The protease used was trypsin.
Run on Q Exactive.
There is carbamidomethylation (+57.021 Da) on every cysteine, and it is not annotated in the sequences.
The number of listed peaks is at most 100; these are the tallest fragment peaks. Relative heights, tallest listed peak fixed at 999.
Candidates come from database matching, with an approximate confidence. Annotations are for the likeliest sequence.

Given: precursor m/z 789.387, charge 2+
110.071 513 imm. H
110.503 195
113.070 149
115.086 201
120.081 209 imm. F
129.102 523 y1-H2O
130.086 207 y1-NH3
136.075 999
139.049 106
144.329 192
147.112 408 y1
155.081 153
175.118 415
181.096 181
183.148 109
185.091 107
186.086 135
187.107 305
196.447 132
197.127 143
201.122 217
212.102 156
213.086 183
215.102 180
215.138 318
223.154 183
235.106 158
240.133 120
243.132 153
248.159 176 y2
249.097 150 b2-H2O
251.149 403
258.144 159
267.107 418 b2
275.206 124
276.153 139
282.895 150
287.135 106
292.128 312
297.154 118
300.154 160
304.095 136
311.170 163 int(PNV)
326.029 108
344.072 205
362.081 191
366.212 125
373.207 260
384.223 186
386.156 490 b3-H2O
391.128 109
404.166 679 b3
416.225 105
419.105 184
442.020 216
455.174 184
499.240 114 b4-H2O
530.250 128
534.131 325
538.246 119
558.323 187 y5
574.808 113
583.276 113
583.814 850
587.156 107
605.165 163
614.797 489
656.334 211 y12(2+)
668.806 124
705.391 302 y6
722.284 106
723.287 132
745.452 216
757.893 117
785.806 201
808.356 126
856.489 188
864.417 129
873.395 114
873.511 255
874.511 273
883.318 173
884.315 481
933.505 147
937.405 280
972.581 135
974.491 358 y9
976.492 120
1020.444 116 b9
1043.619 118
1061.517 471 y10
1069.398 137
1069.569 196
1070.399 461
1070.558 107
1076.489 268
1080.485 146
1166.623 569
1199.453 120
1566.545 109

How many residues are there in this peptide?
14 amino acid residues.

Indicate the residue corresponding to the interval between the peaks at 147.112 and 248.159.
The residue mass of threonine (T) is 101.048, which matches the gap of 101.047.

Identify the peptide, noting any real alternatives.
EHHISPGDFPNVTK
How sure: near certain, 99%

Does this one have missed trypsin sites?
No missed sites.